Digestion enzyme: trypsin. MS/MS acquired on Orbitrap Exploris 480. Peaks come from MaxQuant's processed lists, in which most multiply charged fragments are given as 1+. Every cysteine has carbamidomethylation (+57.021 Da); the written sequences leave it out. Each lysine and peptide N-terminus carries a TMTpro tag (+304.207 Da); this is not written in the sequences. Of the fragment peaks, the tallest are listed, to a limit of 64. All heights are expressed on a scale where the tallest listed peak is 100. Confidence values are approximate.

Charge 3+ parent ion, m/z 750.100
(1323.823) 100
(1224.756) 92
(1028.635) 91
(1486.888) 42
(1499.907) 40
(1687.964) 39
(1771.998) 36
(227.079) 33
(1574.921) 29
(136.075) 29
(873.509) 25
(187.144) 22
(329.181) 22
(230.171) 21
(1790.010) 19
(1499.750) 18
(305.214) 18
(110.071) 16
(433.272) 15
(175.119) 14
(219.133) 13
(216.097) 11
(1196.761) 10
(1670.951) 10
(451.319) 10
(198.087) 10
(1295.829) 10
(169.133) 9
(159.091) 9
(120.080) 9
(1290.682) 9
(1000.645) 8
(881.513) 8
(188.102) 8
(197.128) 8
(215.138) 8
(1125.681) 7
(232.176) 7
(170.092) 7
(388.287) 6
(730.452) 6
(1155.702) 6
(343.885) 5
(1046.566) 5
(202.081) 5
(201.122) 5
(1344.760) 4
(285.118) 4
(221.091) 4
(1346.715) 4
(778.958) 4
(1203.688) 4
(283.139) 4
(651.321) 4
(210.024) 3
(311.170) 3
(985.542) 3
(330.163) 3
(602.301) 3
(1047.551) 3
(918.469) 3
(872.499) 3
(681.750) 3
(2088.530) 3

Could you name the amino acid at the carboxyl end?
Leucine or isoleucine (L/I).

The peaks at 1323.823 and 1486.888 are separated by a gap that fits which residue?
The distance between the peaks is 163.065, which fits the residue mass of tyrosine (Y), 163.063.

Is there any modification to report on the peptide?
No, none.

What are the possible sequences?
QYKPVVYSNTIQSL
Confidence in the match: 99%

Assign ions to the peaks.
219.133 is y2; 433.272 is b1; 1028.635 is b3; 1125.681 is b4; 1224.756 is b5; 1323.823 is b6; 1486.888 is b7; 1687.964 is b9; 201.122 is y2-18; 329.181 is y3-18; 330.163 is y3-17; 1000.645 is a3; 1196.761 is a5; 1295.829 is a6; 169.133 is internal-PV-28; 187.144 is internal-TI-28; 188.102 is internal-NT-28; 197.128 is internal-PV; 198.087 is internal-NT-18; 202.081 is internal-SN; 215.138 is internal-TI; 216.097 is internal-NT; 136.075 is imm Y; 305.214 is whole tag